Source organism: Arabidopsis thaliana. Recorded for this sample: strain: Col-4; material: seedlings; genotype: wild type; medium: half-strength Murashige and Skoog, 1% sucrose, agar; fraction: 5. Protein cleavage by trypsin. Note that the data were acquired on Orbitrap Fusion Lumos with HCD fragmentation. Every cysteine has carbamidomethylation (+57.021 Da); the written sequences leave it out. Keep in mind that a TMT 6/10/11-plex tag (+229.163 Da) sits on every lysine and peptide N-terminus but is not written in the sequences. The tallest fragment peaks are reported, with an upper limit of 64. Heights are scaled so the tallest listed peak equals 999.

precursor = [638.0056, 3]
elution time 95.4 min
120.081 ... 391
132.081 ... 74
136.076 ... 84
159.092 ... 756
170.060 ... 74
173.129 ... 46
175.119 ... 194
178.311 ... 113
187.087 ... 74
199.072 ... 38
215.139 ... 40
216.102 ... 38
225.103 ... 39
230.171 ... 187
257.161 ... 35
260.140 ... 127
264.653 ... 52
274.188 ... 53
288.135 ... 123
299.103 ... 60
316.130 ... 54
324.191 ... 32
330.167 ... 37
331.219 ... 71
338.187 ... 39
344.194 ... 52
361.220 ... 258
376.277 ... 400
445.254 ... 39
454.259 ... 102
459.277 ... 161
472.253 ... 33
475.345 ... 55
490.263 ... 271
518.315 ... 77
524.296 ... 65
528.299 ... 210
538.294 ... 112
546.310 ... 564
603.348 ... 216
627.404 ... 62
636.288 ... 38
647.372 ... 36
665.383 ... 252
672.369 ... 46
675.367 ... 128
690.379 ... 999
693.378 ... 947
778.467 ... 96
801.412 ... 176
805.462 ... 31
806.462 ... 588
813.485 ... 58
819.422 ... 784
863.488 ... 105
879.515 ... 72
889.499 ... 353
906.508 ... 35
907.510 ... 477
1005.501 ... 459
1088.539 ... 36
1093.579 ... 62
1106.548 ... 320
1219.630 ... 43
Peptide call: TQSFLTWESLESVR (confident, 99%)
Formula: C83[13C]4H135N20[15N]O27 | Monoisotopic mass: 1910.9941 Da | Precursor error: +0.5 ppm | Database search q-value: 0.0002 | Neutral mass: 1910.995 Da
Assignments: 120.081 -> imm F; 159.092 -> imm W; 175.119 -> y1; 215.139 -> LT internal; 230.171 -> intact tag; 257.161 -> y2-NH3; 260.140 -> TW-CO internal; 274.188 -> y2; 288.135 -> TW internal; 316.130 -> WE internal; 330.167 -> ESL internal; 331.219 -> b1; 344.194 -> y3-NH3; 361.220 -> y3; 459.277 -> b2; 472.253 -> y4-H2O; 490.263 -> y4; 518.315 -> a3; 528.299 -> b3-H2O; 546.310 -> b3; 603.348 -> y5; 665.383 -> a4; 672.369 -> y6-H2O; 675.367 -> b4-H2O; 690.379 -> y6; 693.378 -> b4; 778.467 -> a5; 801.412 -> y7-H2O; 806.462 -> b5; 819.422 -> y7; 879.515 -> a6; 889.499 -> b6-H2O; 907.510 -> b6; 1005.501 -> y8; 1088.539 -> y9-H2O; 1106.548 -> y9; 1219.630 -> y10